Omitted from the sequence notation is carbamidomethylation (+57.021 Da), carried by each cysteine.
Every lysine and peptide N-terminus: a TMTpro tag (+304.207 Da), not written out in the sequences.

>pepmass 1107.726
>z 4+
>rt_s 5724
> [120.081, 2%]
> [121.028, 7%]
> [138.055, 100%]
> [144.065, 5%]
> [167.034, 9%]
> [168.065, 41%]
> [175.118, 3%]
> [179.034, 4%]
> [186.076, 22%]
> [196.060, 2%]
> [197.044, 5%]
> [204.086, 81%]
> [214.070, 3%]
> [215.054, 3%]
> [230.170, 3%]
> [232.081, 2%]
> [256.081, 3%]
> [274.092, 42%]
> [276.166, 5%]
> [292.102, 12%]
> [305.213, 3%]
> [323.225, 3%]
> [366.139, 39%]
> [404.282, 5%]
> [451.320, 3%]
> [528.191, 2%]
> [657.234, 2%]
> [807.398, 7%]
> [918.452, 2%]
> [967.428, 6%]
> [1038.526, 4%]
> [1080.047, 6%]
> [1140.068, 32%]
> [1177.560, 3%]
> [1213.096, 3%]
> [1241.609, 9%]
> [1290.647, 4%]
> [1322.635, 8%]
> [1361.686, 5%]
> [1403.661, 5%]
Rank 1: VCQDCPLLAPLN(HexNAc4Hex5Fuc1NeuAc2)DTR selected as M+1
Match probability: 90%
Monoisotopic mass: 4425.8768 Da
Backbone bonds with an ion: 8 of 14
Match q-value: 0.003
Protein's organism: Homo sapiens
Neutral mass: 4426.875 Da (M+1 peak)
Stretches of unproven order: C2-D4, P6-L7, P10-D13
Ion assignments: 138.055 (oxonium HexNAc fragment); 204.086 (oxonium HexNAc); 274.092 (oxonium NeuAc-H2O); 168.065 (oxonium HexNAc-2H2O); 366.139 (oxonium HexHexNAc); 1140.068 (Y1^2); 186.076 (oxonium HexNAc-H2O); 292.102 (oxonium NeuAc); 1241.609 (Y2^2); 1322.635 (Y3^2); 807.398 (b_4); 967.428 (b_5); 404.282 (b_1); 1403.661 (Y4^2); 144.065 (oxonium HexNAc fragment); 276.166 (y_2); 1361.686 (b_9); 1290.647 (b_8); 1038.526 (Y0^2); 305.213 (tag ion); 1213.096 (Y1+Fuc^2); 175.118 (y_1); 1177.560 (b_7); 528.191 (oxonium Hex2HexNAc); 657.234 (oxonium HexHexNAcNeuAc)

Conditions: This one is from Homo sapiens. The enzyme used for digestion was trypsin. Peptides were fragmented with HCD and the spectra were recorded on Orbitrap Exploris 480.